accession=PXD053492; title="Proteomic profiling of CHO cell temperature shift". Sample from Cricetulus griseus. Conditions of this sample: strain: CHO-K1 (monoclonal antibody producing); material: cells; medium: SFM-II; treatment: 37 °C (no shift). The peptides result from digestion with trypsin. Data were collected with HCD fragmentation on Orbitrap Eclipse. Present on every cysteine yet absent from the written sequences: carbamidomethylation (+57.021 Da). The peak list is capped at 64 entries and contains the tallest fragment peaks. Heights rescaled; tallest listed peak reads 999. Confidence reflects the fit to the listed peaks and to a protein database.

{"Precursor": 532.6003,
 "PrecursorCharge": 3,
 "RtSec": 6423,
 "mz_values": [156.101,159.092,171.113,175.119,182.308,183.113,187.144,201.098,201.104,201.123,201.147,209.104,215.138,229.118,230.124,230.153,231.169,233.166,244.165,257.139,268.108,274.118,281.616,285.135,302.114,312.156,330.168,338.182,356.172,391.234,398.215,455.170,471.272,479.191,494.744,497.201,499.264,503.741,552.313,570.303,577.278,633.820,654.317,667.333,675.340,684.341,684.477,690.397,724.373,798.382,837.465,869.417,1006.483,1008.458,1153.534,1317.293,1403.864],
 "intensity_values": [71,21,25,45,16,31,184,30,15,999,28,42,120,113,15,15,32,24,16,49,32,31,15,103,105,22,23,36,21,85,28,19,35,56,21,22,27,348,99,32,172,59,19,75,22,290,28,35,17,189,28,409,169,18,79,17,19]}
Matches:
1. DITLFHAMDTLYR 0.99
Monoisotopic mass: 1594.7814 Da
Error: -1.4 ppm
Explained intensity: 80%
Bond coverage: 10 of 12
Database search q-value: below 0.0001
Neutral mass: 1594.779 Da
Stretches of unproven order: D1-I2, T10-L11
Fragment matches: y(1) at 175.119, IT-CO internal at 187.144, a(2) at 201.123, HA internal at 209.104, IT internal at 215.138, b(2) at 229.118, FH-CO internal at 257.139, FH internal at 285.135, b(3)-H2O at 312.156, b(3) at 330.168, y(2) at 338.182, FHA internal at 356.172, HAMD internal at 455.170, y(8)-H2O++ at 494.744, TLFH internal at 499.264, y(8)++ at 503.741, y(4) at 552.313, y(9)++ at 577.278, y(10)++ at 633.820, y(5) at 667.333, y(11)-H2O++ at 675.340, y(11)++ at 684.341, y(6) at 798.382, y(7) at 869.417, y(8) at 1006.483, y(9) at 1153.534